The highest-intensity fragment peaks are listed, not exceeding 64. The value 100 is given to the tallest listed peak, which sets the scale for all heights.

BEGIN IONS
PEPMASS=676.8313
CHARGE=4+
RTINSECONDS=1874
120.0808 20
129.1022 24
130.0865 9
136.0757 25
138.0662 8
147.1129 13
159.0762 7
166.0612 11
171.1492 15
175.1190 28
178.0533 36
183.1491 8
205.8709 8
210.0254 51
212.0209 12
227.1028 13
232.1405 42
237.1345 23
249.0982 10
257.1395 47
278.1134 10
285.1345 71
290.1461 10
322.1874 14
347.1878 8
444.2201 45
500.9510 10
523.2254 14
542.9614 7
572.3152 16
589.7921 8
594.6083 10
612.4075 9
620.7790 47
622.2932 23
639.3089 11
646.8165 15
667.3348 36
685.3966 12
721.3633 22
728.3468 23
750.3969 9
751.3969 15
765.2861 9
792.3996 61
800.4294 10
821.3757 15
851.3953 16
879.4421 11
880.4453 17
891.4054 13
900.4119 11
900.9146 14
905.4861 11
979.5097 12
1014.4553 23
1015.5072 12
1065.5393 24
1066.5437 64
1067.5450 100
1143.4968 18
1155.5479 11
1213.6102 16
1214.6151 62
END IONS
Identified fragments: y1 at 175.1190, y2 at 232.1405, y4 at 444.2201, y5 at 572.3152, y6 at 685.3966, y7 at 800.4294, y9 at 1015.5072, y10(2+) at 589.7921, y11(2+) at 646.8165, y12(2+) at 728.3468, y14(2+) at 821.3757, y16(2+) at 900.4119, b5 at 523.2254, b6 at 622.2932, b7 at 721.3633, b8 at 792.3996, b9 at 905.4861, y16-H2O(2+) at 891.4054, imm. Y at 136.0757, y16(2+) 13C at 900.9146
Interpretation: AGQHEVVAIGTGEYNYSQDIKPDGR, probability 0.99
Mods: none | Molecular formula: C116H178N34O41 | Calculated mass: 2703.2889 Da | Error: +2.7 ppm | Matched intensity: 30% | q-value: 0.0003 | Protein match: Adenosine deaminase domain-containing protein 1 (ADAD1, Q96M93) | Position in protein: 242-266 | Protein's organism: Homo sapiens | Order taken from the database: A1-E5, G10-T11, G12-E13, S17-Q18, P22-D23

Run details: The sample originates from Homo sapiens. The peptides come from proteins digested with trypsin. Instrument used: Q Exactive HF. Fragmentation used: HCD.